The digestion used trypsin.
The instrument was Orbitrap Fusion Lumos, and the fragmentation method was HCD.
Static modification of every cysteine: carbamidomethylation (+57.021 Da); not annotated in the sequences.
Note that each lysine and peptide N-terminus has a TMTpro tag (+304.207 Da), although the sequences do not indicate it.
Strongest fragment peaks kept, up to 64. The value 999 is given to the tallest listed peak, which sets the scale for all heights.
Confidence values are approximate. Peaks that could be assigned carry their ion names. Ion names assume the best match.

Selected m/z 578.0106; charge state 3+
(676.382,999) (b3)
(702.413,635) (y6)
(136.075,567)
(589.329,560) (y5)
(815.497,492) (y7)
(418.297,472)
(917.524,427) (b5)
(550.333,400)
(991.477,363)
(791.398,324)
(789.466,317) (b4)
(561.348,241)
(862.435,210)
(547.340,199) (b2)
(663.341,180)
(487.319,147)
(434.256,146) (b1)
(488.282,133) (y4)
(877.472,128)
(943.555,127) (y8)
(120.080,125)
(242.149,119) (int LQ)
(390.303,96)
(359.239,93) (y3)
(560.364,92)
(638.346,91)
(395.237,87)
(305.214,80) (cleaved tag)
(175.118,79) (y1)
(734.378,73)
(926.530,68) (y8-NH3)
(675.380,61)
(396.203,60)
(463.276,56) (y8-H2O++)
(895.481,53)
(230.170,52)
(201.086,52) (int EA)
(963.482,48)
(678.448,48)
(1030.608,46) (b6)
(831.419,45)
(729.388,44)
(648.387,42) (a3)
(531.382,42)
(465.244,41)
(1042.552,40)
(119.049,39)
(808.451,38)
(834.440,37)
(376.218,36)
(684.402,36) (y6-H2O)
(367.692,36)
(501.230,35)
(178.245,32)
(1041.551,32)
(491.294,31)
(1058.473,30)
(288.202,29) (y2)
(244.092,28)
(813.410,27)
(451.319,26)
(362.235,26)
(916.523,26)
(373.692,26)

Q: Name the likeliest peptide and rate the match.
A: ELELQILTEAIR
Reliability: very strong

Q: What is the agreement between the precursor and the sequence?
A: The computed m/z is 578.0107; the error is therefore -0.2 ppm.

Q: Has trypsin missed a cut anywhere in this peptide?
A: Zero missed sites.

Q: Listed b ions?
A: b1, b2, b3, b4, b5 and b6.